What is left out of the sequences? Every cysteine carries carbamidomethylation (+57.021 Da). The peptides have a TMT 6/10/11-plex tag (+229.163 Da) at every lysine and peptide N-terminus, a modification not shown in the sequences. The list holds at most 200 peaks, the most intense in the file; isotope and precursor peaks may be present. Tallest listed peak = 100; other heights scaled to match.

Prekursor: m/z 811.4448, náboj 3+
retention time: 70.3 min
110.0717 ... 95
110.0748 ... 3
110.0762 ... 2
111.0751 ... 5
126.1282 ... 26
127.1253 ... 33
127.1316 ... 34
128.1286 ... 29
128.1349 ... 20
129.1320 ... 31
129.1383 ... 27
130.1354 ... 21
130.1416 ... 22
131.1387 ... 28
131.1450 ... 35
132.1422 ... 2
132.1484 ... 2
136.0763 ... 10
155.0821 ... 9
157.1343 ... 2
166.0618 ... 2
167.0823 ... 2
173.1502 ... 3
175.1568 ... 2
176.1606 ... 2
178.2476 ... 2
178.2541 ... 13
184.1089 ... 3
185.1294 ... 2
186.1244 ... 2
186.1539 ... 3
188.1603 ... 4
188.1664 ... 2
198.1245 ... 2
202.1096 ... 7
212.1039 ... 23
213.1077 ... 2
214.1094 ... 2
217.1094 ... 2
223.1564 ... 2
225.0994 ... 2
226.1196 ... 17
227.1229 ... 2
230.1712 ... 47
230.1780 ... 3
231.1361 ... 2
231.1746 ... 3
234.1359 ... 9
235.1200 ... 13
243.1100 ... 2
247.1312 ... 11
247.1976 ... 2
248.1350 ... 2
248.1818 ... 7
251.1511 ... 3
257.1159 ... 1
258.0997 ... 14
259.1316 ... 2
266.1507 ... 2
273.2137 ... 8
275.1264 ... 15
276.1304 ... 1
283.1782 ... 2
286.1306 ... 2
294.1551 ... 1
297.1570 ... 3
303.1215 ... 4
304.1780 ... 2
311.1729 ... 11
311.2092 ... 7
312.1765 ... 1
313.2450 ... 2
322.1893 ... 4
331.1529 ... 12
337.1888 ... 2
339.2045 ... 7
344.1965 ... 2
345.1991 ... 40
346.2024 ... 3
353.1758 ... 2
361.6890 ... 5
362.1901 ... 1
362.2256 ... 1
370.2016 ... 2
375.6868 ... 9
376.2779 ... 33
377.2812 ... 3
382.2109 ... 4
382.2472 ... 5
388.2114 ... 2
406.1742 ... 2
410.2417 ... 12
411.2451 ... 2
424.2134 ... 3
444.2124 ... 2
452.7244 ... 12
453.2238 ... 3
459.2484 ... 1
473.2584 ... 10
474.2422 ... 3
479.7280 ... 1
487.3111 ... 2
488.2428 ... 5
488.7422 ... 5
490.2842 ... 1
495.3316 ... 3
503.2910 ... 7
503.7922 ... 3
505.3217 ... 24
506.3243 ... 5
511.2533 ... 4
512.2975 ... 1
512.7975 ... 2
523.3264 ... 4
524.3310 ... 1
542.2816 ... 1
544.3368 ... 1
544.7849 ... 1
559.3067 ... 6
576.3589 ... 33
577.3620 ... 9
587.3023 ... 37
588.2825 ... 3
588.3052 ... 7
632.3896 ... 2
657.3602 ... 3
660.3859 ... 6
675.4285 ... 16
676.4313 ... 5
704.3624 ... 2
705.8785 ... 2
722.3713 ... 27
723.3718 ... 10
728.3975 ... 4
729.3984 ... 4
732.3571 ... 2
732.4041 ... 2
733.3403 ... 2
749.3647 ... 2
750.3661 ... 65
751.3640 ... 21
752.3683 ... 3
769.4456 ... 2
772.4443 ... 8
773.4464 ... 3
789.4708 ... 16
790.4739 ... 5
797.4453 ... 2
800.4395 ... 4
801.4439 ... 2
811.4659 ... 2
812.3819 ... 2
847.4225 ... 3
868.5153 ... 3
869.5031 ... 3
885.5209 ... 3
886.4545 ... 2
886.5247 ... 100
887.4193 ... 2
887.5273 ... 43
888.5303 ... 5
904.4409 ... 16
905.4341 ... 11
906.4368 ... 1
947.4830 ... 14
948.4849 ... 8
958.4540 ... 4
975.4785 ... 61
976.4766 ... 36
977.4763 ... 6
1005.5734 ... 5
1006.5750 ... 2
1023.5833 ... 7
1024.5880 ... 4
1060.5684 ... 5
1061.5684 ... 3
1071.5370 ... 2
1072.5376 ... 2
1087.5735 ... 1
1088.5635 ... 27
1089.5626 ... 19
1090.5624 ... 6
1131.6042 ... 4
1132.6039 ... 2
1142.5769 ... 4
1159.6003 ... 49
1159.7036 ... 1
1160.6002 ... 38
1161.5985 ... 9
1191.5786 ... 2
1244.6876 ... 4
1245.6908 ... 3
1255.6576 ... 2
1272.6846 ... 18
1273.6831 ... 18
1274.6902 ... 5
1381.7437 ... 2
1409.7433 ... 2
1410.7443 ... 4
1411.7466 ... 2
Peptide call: DQNYPGAIAIHHPNVAEK [99%]
PTMs: only the fixed ones; Calculated mass: 2431.3014 Da; Explained intensity: 85%; Cleavages seen: 17 of 17; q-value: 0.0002; Taxon: Achromobacter lyticus; Observed mass: 2431.313 Da; Stretches of unproven order: none
What each peak is: y_6+ = 886.52, imm. H = 110.07, b_4+ = 750.37, b_7+ = 975.48, b_9+ = 1159.60, tag ion = 230.17, y_6+ isotope = 887.53, b_1+ = 345.20, b_9+ isotope = 1160.60, b_3+ = 587.30, b_7+ isotope = 976.48, reporter ion = 131.15, reporter ion = 127.13, y_3+ = 576.36, y_1+ = 376.28, reporter ion = 127.13, reporter ion = 129.13, reporter ion = 128.13, reporter ion = 131.14, b_8+ = 1088.56, a_4+ = 722.37, reporter ion = 129.14, reporter ion = 126.13, y_2+ = 505.32, internal PN = 212.10, reporter ion = 130.14, b_4+ isotope = 751.36, reporter ion = 130.14, reporter ion = 128.13, b_8+ isotope = 1089.56, b_10+ = 1272.68, b_10+ isotope = 1273.68, internal PGA = 226.12, y_5+ = 789.47, b_6+ = 904.44, y_4+ = 675.43, internal HH = 275.13, a_7+ = 947.48, internal HP = 235.12, internal PGAIA = 410.24, internal HH-CO = 247.13, internal PNV = 311.17, b_2+ = 473.26, a_4+ isotope = 723.37, imm. Y = 136.08, y_3+ isotope = 577.36, internal PG = 155.08, b_9+ 2nd isotope = 1161.60, y_5-NH3+ = 772.44, a_7+ isotope = 948.48, y_7-H2O++ = 503.29, internal PGAI = 339.20, y_7+ = 1023.58, b_3+ isotope = 588.31, b_7+ 2nd isotope = 977.48, a_3+ = 559.31, b_8+ 2nd isotope = 1090.56, a_8+ = 1060.57, y_7-H2O+ = 1005.57, y_6+ 2nd isotope = 888.53, imm. H isotope = 111.08, b_10+ 2nd isotope = 1274.69, y_4+ isotope = 676.43, y_2+ isotope = 506.32, y_5+ isotope = 790.47, a_9+ = 1131.60, b_9-NH3+ = 1142.58, internal PGAIAI = 523.33, b_7-NH3+ = 958.45, a_10+ = 1244.69, internal PNVAE = 511.25, internal AIH = 322.19, y_7+ isotope = 1024.59, internal PNVA = 382.21, y_5-NH3+ isotope = 773.45, b_1+ isotope = 346.20, y_7-H2O++ isotope = 503.79, a_8+ isotope = 1061.57, tag ion isotope = 231.17, y_1+ isotope = 377.28, b_5+ = 847.42, internal PN-CO = 184.11, y_6-NH3+ = 869.50, internal IH = 251.15, b_4+ 2nd isotope = 752.37, a_10+ isotope = 1245.69, y_6-H2O+ = 868.52, b_11+ = 1409.74, internal PGAIA isotope = 411.25, internal PN isotope = 213.11, b_8-NH3+ = 1071.54, b_6-NH3+ = 887.42, internal QNY = 406.17, internal IHH = 388.21, y_7-H2O+ isotope = 1006.58, b_8-NH3+ isotope = 1072.54, b_4-NH3+ = 733.34, reporter ion isotope = 132.15, y_2-H2O+ = 487.31, internal QN = 243.11, b_10-NH3+ = 1255.66, internal AI = 185.13, internal IH-CO = 223.16, b_4-H2O+ = 732.36, internal AI-CO = 157.13, internal PGA isotope = 227.12, a_11+ = 1381.74, reporter ion isotope = 132.14, a_9+ isotope = 1132.60, internal HH-CO isotope = 248.14, internal AIHH = 459.25, internal PGAIAI isotope = 524.33, internal PNV isotope = 312.18, internal HH isotope = 276.13, y_7++ = 512.30

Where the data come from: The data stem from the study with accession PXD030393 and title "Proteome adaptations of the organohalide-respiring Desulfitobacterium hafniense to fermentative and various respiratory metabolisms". The sample was prepared from Desulfitobacterium hafniense DCB-2. The sample: strain: DCB-2; material: cells; extract: OFF-Gel peptide fraction; fraction: 07. Protein cleavage by trypsin. Mass spectrometer: Orbitrap Fusion Lumos. Fragmentation method: HCD.